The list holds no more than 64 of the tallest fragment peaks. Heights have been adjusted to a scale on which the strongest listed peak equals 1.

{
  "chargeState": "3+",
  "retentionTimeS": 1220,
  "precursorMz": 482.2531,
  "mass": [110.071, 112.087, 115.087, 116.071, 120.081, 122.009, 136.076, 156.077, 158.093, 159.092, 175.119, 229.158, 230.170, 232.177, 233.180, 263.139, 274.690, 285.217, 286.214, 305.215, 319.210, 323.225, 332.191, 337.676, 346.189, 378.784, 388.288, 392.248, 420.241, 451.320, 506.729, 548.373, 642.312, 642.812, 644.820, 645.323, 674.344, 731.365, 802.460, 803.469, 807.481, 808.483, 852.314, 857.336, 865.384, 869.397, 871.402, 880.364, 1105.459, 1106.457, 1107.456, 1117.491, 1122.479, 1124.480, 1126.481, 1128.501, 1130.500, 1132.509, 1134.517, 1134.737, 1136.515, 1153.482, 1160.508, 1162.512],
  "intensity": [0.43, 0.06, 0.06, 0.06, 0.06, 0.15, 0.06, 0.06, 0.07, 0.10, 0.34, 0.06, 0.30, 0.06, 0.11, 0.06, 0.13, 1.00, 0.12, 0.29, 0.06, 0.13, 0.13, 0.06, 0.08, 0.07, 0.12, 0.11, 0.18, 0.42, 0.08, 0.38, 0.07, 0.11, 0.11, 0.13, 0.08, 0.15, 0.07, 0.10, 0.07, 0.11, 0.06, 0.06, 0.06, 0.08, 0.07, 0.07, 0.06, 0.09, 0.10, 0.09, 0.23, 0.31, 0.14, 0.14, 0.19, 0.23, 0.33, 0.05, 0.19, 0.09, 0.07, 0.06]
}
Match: (tmtpro)-DRDGC(mmts)PK(tmtpro), 90%
Mods: a TMTpro tag on the N-terminus, methylthio (MMTS) blocking on C5 and a TMTpro tag on K7 | Molecular formula: C47[13C]14H103N13[15N]4O18S2 | Calculated mass: 1443.7460 Da | Explained intensity: 22% | Bond coverage: 4 of 6 | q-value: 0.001 | Protein's organism: Homo sapiens | Measured neutral mass: 1443.737 Da | Residues whose order the peaks leave open: R2-D3, G4-C5
Interpreted peaks: 451.320 is y1 +K(tmtpro), 548.373 is y2 +P, 274.690 is y2++, 420.241 is b1 +(tmtpro)-D, 346.189 is b3++ +RD, 674.344 is b3-NH3, 337.676 is b3-NH3++, 731.365 is b4-NH3, 880.364 is b5-NH3, 392.248 is a1, 112.087 is imm(R-NH3), 305.215 is whole tag

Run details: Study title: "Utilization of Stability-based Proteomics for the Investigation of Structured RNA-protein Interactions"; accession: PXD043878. Sample origin: Homo sapiens. Recorded for this sample: strain: LNCaP; material: nuclear lysate. The sample was digested using trypsin. Instrument: Orbitrap Exploris 480 (fragmentation by HCD).